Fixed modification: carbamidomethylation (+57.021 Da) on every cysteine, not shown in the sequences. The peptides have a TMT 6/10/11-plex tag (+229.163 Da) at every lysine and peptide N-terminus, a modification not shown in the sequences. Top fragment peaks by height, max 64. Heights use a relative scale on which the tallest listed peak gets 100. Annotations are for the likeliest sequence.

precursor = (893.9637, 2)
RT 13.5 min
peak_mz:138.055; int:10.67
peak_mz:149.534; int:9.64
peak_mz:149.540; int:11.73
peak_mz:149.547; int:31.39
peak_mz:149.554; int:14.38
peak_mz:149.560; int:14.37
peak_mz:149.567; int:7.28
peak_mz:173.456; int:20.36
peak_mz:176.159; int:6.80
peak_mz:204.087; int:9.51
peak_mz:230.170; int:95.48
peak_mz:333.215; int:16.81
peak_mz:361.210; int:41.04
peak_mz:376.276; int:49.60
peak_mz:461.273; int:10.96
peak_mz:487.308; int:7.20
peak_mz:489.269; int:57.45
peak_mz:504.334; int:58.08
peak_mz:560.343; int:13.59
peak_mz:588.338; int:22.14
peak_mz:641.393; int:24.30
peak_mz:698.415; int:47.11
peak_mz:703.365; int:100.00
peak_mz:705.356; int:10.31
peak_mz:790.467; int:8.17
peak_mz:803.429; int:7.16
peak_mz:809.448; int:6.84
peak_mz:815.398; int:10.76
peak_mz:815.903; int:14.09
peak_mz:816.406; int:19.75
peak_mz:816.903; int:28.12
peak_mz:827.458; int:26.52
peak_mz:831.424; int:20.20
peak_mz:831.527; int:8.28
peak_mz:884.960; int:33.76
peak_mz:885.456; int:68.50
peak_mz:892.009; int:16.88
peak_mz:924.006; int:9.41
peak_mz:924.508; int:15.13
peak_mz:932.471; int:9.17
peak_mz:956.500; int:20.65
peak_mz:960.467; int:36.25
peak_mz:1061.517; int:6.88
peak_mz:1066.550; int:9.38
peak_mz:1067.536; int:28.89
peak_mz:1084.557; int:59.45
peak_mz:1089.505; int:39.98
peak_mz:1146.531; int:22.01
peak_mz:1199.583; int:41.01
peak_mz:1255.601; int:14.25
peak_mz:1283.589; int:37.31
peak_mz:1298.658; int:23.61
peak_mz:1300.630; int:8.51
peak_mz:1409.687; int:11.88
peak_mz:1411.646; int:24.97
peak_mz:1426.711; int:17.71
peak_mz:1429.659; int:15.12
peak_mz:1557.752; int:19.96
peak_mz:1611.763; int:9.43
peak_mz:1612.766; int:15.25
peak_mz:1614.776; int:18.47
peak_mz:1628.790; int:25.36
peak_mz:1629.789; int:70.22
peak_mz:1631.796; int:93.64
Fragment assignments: 376.276 y1 +K | 504.334 y2 +Q | 641.393 y3 +H | 698.415 y4 +G | 827.458 y5 +E | 956.500 y6 +E | 1084.557 y7 +Q | 1199.583 y8 +D | 1298.658 y9 +V | 1426.711 y10 +Q | 361.210 b1 +M | 489.269 b2 +Q | 588.338 b3 +V | 703.365 b4 +D | 831.424 b5 +Q | 960.467 b6 +E | 1089.505 b7 +E | 1146.531 b8 +G | 1283.589 b9 +H | 1411.646 b10 +Q | 487.308 y2-NH3 | 809.448 y5-H2O | 1066.550 y7-H2O | 1067.536 y7-NH3 | 1409.687 y10-NH3 | 333.215 a1 | 461.273 a2 | 560.343 a3 | 803.429 a5 | 932.471 a6 | 1061.517 a7 | 1255.601 a9 | 884.960 prec-H2O++ | 885.456 prec-NH3++ | 230.170 cleaved tag
Top candidate: MQVDQEEGHQK
P(correct): 99%
Chemical formula: C69[13C]8H125N19[15N]2O25S
Monoisotopic mass: 1785.9085 Da
Share of listed intensity explained: 67%
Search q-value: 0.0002
Precursor neutral mass: 1785.913 Da

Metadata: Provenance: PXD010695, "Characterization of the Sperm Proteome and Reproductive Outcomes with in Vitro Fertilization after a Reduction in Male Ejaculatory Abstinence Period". Source organism: Homo sapiens. The sample: material: sperm from semen; clinical group: normal. Digestion: trypsin. The mass spectrometer used was Orbitrap Fusion, with HCD as the fragmentation method.